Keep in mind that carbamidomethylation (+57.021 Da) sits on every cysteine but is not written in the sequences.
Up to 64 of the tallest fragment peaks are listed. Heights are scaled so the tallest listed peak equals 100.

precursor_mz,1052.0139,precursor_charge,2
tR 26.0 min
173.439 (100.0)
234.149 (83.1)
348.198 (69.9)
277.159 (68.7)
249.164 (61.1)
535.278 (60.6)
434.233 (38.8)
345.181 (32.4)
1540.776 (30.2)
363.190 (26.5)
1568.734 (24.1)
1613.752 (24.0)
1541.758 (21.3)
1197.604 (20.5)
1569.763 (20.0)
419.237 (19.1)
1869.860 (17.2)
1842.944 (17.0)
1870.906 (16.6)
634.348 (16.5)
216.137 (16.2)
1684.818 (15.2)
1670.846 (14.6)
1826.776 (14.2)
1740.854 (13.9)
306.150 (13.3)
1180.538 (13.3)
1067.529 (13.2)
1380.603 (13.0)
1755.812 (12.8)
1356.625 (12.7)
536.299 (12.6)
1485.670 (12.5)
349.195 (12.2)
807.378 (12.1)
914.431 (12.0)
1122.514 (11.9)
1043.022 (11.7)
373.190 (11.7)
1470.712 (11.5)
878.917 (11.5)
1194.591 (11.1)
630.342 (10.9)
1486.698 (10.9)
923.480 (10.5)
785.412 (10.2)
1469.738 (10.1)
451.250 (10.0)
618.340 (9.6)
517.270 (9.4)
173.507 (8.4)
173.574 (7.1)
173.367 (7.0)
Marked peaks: 234.149 -> y2 | 363.190 -> y3 | 434.233 -> y4 | 535.278 -> y5 | 634.348 -> y6 | 1485.670 -> y12 | 1613.752 -> y14 | 807.378 -> y14(2+) | 1684.818 -> y15 | 1755.812 -> y16 | 277.159 -> b2 | 348.198 -> b3 | 419.237 -> b4 | 618.340 -> b7 | 1568.734 -> b14 | 1740.854 -> b16 | 1869.860 -> b17 | 216.137 -> y2-H2O | 345.181 -> y3-H2O | 517.270 -> y5-H2O | 249.164 -> a2 | 1540.776 -> a14 | 1043.022 -> prec-H2O(2+) | 306.150 -> YAA internal
Assignment: LYAAAGAEYRNW(+31.99)AVTAESK, leaning, 80%

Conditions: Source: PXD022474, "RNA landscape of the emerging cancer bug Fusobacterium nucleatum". The sample is from Fusobacterium nucleatum subsp. nucleatum ATCC 23726. Proteolysis was carried out with trypsin. Spectra were recorded on Orbitrap Fusion using HCD fragmentation.